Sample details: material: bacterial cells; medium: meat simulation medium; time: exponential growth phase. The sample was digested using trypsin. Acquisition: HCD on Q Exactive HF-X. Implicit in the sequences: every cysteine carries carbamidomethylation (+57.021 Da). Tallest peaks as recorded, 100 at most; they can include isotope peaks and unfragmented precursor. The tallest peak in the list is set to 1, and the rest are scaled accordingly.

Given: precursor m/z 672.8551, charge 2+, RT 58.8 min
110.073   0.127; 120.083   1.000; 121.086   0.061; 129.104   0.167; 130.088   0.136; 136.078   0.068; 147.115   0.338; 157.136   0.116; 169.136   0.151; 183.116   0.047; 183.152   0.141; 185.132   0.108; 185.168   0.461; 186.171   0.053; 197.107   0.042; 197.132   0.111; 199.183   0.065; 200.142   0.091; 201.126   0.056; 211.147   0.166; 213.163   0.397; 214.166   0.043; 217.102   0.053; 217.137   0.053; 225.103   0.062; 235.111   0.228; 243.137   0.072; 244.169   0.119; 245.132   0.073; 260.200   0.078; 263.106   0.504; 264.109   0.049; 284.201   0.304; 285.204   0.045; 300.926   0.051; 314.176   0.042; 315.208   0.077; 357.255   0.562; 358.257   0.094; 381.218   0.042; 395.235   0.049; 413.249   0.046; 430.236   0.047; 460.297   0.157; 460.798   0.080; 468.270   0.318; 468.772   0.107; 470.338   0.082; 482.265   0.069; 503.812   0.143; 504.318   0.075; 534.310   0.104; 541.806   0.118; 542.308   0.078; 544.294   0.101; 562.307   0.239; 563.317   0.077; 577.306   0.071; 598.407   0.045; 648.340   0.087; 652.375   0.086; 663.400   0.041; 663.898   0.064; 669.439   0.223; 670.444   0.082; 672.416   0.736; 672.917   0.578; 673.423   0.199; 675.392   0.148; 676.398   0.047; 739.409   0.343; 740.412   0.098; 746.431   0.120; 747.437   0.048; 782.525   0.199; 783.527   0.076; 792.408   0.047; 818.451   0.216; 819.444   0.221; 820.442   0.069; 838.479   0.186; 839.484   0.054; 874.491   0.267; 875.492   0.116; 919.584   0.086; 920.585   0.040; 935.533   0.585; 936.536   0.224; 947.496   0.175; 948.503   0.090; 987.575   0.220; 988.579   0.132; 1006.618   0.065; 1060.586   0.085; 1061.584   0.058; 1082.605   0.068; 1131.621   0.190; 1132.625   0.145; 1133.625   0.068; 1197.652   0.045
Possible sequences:
1. FDFPVSGLTSFK (99%)
PTMs: none
Chemical formula: C65H93N13O18
Calculated mass: 1343.6762 Da
Error: +14.5 ppm
Share of listed intensity explained: 32%
Observed mass: 1343.696 Da
Stretches of unproven order: F1-D2, G7-L8, S10-F11
Matched peaks:
Imm-F: 120.083
y9: 935.533
b2: 263.106
y7: 739.409
y1: 147.115
y9 2+: 468.270
a2: 235.111
y9 13C: 936.536
y8: 838.479
y1-H2O: 129.104
y1-NH3: 130.088
y10 2+: 541.806
y9 2+ 13C: 468.772
y7 13C: 740.412
y6: 652.375
y10 2+ 13C: 542.308
y4: 482.265
y10: 1082.605
Imm-F 13C: 121.086
y8 13C: 839.484
b2 13C: 264.109
y3: 381.218
Further peaks fit a co-eluting peptide: LVALEGLAFDAPK/2 at m/z 672.39, with b2 213.163, y2 244.169, b3 284.201, y3 315.208, y4 430.236, y5 577.306, y6 648.340, y8 818.451, y9 947.496, y10 1060.586, y11 1131.621